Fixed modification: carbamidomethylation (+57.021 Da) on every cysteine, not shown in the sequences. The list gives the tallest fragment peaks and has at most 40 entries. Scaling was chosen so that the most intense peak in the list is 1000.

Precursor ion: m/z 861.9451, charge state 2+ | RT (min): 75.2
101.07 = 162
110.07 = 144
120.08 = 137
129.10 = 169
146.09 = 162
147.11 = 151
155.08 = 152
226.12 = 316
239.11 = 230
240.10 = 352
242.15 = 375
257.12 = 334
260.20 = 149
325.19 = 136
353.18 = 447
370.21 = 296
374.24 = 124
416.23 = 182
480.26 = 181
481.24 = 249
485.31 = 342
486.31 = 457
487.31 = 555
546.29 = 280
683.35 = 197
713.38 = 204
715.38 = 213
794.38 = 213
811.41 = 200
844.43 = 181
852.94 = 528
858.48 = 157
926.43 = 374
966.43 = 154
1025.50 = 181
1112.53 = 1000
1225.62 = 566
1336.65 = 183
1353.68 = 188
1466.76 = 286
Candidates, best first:
  QQLQISVDQHGDNLK: near certain
Modifications: none; Calculated mass: 1721.8697 Da; Protein match: Keratin, type II cytoskeletal 4 (KRT4, P19013); Residues: 335-349; Organism: Homo sapiens; Measured neutral mass: 1721.876 Da; Order not fixed by the main ion series: G11-D12
Matched peaks:
m/z 147.11: y1
m/z 260.20: y2
m/z 374.24: y3
m/z 546.29: y5
m/z 683.35: y6
m/z 811.41: y7
m/z 926.43: y8
m/z 1025.50: y9
m/z 1112.53: y10
m/z 1225.62: y11
m/z 1353.68: y12
m/z 1466.76: y13
m/z 257.12: b2
m/z 370.21: b3
m/z 129.10: y1-H2O
m/z 794.38: y7-NH3
m/z 1336.65: y12-NH3
m/z 239.11: b2-H2O
m/z 240.10: b2-NH3
m/z 353.18: b3-NH3
m/z 480.26: b4-H2O
m/z 481.24: b4-NH3
m/z 101.07: a1
m/z 852.94: prec-H2O++
m/z 242.15: int QL
m/z 110.07: imm. H

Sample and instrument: Species: Homo sapiens. Sample details: material: stimulated saliva; extract: LysC and trypsin digest; method: nano-LC C18 reversed phase, Q Exactive HF, top12 DDA HCD. The fragmentation method was HCD.